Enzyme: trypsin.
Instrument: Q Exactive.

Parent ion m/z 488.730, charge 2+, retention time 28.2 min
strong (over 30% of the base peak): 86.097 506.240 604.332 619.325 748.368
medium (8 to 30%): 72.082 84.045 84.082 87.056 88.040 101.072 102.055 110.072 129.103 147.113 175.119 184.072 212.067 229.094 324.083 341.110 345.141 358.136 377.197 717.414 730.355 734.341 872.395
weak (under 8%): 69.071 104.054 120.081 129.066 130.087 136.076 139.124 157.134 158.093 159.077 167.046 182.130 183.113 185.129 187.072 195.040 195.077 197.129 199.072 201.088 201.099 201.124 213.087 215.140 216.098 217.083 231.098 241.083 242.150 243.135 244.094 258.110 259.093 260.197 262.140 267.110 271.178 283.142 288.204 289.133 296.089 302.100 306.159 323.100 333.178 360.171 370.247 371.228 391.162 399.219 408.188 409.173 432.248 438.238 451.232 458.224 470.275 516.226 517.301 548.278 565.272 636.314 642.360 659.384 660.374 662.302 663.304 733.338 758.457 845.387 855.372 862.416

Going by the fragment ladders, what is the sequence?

Precursor at m/z 488.730 and 2+, hence neutral mass 975.445 Da.

With water plus a proton (19.018) as the starting point, the y ladder from the C-terminus reads:
y1 175.119: +156.101 = R
y2 306.159: +131.040 = M
y3 377.197: +71.038 = A
y4 506.240: +129.043 = E
y5 619.325: +113.085 = L/I
y6 748.368: +129.043 = E
y7 862.416: +114.048 = N
The gap from the last y ion to the whole peptide (MH+) is 114.04, which corresponds to N

Stepping through the b ions from the N-terminus, beginning from a proton (1.007):
b2 229.094: +228.087 = perhaps M + P, or N + N (order unknown)
b3 358.136: +129.042 = E

The spectrum is assigned to NNEIEAMR, calculated mass 975.444 Da. Caveat: nothing in these steps tells L from I.

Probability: 99%
Fragment annotation:
ion	m/z
imm L/I	86.10
y4	506.24
y5	619.33
y6	748.37
y3	377.20
y1	175.12
a1	87.06
b2-NH3	212.07
b2	229.09
imm E-H2O	84.05
imm E	102.06
y6-H2O	730.36
b3	358.14
b3-NH3	341.11
y1-NH3	158.09
y2-NH3	289.13
y2	306.16
y7	862.42
y3-NH3	360.17
NE internal	244.09
EI-CO internal	215.14
imm M	104.05
y7-NH3	845.39
NE-CO internal	216.10
EA internal	201.09
EI internal	243.14
a2	201.10
Apparently also in the isolation window: GALADDVADK (2+, m/z 487.74): b2 129.07, y1 147.11, b3 242.15, y2 262.14, y3 333.18, y4 432.25, y6 662.30, y7 733.34